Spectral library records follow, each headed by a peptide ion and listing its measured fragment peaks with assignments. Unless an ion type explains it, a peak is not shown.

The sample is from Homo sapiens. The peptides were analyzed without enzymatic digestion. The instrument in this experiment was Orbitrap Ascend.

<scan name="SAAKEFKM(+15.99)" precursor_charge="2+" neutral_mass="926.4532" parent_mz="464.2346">
<mz>131.082 166.053 294.148 349.682 358.208 385.200 432.237 441.217 487.251 634.319 769.388 927.458</mz>
<intensity>29.4 13.4 11.0 13.6 7.2 20.5 20.0 15.6 18.8 11.5 21.5 100.0</intensity>
<ann>"a2" "y1" "y2" "y5^2" "b4" "y6^2" "parent-CH4SO^2" "y3" "b5" "b6" "y6" "parent"</ann>
</scan>
Reliability: 99%

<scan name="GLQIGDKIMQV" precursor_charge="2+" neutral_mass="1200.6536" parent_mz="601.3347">
<mz>143.118 171.113 228.134 229.119 246.145 299.172 412.256 414.235 618.366 733.390 773.387 825.484 903.497 956.527 1013.548 1014.532 1031.550</mz>
<intensity>51.3 18.2 46.2 31.5 15.9 76.4 11.4 30.3 12.9 14.6 14.4 31.6 100.0 59.8 66.8 12.9 9.9</intensity>
<ann>"a2" "b2" "y2-H2O" "y2-NH3" "y2" "b3" "b4" "internal IGDK" "y5" "y6" "y7-NH3" "b8" "y8" "b9" "y9-H2O" "y9-NH3" "y9"</ann>
</scan>
Reliability: 99%

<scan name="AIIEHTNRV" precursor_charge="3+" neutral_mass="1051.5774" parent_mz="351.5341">
<mz>110.071 157.134 185.129 199.180 215.139 221.104 227.175 239.114 243.134 249.099 257.161 267.109 274.187 362.182 372.201 380.193 388.231 390.210 471.267 489.278 509.258 608.325 609.317 626.337 737.370 738.360 755.380 850.454 868.466</mz>
<intensity>19.6 36.4 1.7 4.9 13.5 5.1 1.9 3.6 4.5 7.2 1.5 6.0 1.6 1.7 1.8 3.4 10.8 8.2 1.5 46.8 2.5 38.9 3.2 100.0 29.3 2.2 39.5 6.7 18.1</intensity>
<ann>"immonium H" "a2" "b2" "internal II-CO" "internal IE-CO" "internal HT-H2O" "internal II" "internal HT" "internal IE" "internal EH-H2O" "y2-NH3" "internal EH" "y2" "internal IEH-H2O" "internal TNR" "internal IEH" "y3" "b7^2" "y4-H2O" "y4" "internal HTNR" "y5-H2O" "y5-NH3" "y5" "y6-H2O" "y6-NH3" "y6" "y7-H2O" "y7"</ann>
</scan>
Reliability: 99%

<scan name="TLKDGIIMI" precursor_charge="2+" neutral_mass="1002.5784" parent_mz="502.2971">
<mz>132.102 187.144 215.139 245.132 258.145 263.143 286.139 371.228 399.224 414.235 458.261 515.288 600.372 610.357 628.368 713.459 723.444 741.452 771.443 789.456 854.485 872.491 902.539</mz>
<intensity>15.9 29.7 16.0 3.5 2.3 40.6 6.5 3.2 7.6 13.6 4.2 1.6 10.9 3.9 47.9 15.0 9.8 100.0 1.7 27.9 3.2 33.0 2.2</intensity>
<ann>"y1" "a2" "b2" "y2-H2O" "b5^2" "y2" "internal DGI" "b7^2" "internal DGII" "internal LKDG" "b4" "b5" "a6" "b6-H2O" "b6" "a7" "b7-H2O" "b7" "y7-H2O" "y7" "b8-H2O" "b8" "y8"</ann>
</scan>
Reliability: 99%

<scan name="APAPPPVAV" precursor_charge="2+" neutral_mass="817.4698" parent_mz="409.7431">
<mz>118.086 141.102 169.097 189.124 222.124 240.135 266.150 268.166 294.182 309.192 337.187 363.205 365.219 391.234 406.245 434.241 462.272 482.297 503.297 531.291 559.326 602.369 630.362 650.387 673.404 701.399</mz>
<intensity>30.2 8.6 14.6 62.2 11.1 4.1 15.5 4.4 10.7 20.9 45.3 12.2 15.6 81.1 6.1 100.0 66.9 4.5 4.8 19.7 7.5 26.3 97.8 3.9 20.5 39.6</intensity>
<ann>"y1" "a2" "b2" "y2" "b3-H2O" "b3" "internal PAP" "internal PVA" "internal PPV" "a4" "b4" "internal PAPP" "internal PPVA" "internal PPPV" "a5" "b5" "internal PPPVA" "y5" "a6" "b6" "internal PAPPPV" "a7" "b7" "y7" "a8" "b8"</ann>
</scan>
Reliability: 90%
Lower-ranked matches: PPVAPPAAV (5%)